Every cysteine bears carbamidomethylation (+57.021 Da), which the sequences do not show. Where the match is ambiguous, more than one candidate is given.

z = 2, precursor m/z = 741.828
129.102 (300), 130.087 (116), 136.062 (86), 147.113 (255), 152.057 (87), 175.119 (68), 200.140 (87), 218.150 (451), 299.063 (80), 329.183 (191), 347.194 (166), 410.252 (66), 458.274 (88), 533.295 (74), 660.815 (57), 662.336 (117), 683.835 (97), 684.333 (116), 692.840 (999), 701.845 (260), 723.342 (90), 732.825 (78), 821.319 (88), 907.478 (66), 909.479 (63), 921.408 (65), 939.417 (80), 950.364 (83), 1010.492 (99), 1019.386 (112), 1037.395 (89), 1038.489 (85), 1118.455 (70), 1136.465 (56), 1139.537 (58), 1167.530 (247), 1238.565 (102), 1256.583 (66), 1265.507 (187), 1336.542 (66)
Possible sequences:
1. GPVRS(ph)EDESVEAK (99%)
Modifications: phosphorylation on S5 | Calculated monoisotopic mass: 1481.6399 Da | Backbone bonds with an ion: 7 of 12 | Neutral mass: 1481.641 Da | Residues the ladder does not order: G1-R4, S5-D7
Annotation: {"147.113": "y1", "218.150": "y2", "347.194": "y3", "533.295": "y5", "662.336": "y6", "410.252": "b4", "821.319": "b7", "950.364": "b8", "1037.395": "b9", "1136.465": "b10", "1265.507": "b11", "1336.542": "b12", "129.102": "y1-H2O", "130.087": "y1-NH3", "200.140": "y2-H2O", "329.183": "y3-H2O", "723.342": "b7-H3PO4", "939.417": "b9-H3PO4", "1019.386": "b9-H2O", "1038.489": "b10-H3PO4", "1118.455": "b10-H2O", "1167.530": "b11-H3PO4", "1238.565": "b12-H3PO4", "692.840": "precursor-H3PO4^2", "732.825": "precursor-H2O^2"}

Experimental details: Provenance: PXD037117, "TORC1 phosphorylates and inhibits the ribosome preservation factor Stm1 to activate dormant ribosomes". The study's record names Saccharomyces cerevisiae and Homo sapiens. The sample: extract: phosphopeptides (Fe(III)-IMAC enrichment). Acquired on Orbitrap Fusion Lumos.